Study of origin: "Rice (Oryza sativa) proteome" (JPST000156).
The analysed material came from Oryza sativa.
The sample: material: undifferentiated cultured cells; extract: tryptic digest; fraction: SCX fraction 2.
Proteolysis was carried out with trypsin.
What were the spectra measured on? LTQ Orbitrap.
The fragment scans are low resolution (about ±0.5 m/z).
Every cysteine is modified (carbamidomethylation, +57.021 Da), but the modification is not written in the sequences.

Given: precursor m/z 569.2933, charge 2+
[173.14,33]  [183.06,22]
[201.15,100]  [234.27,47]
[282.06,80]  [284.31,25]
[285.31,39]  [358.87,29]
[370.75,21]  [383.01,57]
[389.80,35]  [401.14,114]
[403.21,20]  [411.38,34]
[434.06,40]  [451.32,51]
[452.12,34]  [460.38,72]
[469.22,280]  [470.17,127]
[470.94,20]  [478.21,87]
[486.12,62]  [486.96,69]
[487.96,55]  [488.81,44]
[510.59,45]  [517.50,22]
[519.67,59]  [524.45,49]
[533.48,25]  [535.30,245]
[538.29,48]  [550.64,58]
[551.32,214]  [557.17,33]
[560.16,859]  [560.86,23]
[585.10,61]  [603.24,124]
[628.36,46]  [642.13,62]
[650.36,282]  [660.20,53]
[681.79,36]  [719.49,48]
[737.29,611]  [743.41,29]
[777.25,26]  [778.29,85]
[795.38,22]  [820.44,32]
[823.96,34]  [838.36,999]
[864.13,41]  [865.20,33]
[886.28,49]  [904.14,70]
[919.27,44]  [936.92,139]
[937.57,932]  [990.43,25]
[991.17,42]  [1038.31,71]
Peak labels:
838.36  y8
937.57  y9
560.16  p-H2O++
737.29  y7
650.36  y6
469.22  y9++
535.30  y5
603.24  b6
401.14  b4
201.15  b2
478.21  y4
282.06  b3-H2O
660.20  b7
234.27  y2
173.14  a2
820.44  y8-H2O
183.06  b2-H2O
Peptide: VTVTSDGPFSK
Confidence: 99%
Chemical formula: C50H80N12O18
Monoisotopic mass: 1136.5714 Da
Precursor error: +0.6 ppm
Share of listed intensity explained: 67%
Cleavages seen: 7 of 10
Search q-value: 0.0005
From protein: 60S ribosomal protein L22-2, putative, expressed (bip108, Q762A6)
Species: Oryza sativa
Precursor neutral mass: 1136.572 Da
Order not fixed by the main ion series: V1-T2, P8-F9, S10-K11